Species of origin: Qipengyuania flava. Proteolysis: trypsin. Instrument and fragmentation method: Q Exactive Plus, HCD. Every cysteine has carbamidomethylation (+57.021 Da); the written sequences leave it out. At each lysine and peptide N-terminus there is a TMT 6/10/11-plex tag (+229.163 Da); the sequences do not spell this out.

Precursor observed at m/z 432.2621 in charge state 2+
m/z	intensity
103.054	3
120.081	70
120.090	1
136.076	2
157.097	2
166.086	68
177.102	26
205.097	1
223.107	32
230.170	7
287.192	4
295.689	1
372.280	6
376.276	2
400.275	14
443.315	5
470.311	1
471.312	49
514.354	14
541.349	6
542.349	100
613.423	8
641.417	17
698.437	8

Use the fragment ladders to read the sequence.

For precursor m/z 432.2621 and charge 2+: neutral mass 862.510 Da.

Beginning at a proton (1.007), read the b ions from the N-terminus:
b1 287.192: +286.185 = G with the terminal +229.16
b2 400.275: +113.083 = L/I
b3 471.312: +71.037 = A
b4 542.349: +71.037 = A
b5 641.417: +99.068 = V
b6 698.437: +57.020 = G
The whole peptide (MH+ - H2O) lies 147.07 above the last b ion, matching F

Spectrum assigned to GLAAVGF (calc. 862.512 Da). Note that the steps do not separate L from I.

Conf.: 99%
Labelled peaks: y1 166.086, y2 223.107, b1 287.192, b2 400.275, b3 471.312, b4 542.349, b5 641.417, b6 698.437, y2-H2O 205.097, a2 372.280, a3 443.315, a4 514.354, a5 613.423, int(VG) 157.097, immonium F 120.081, intact tag 230.170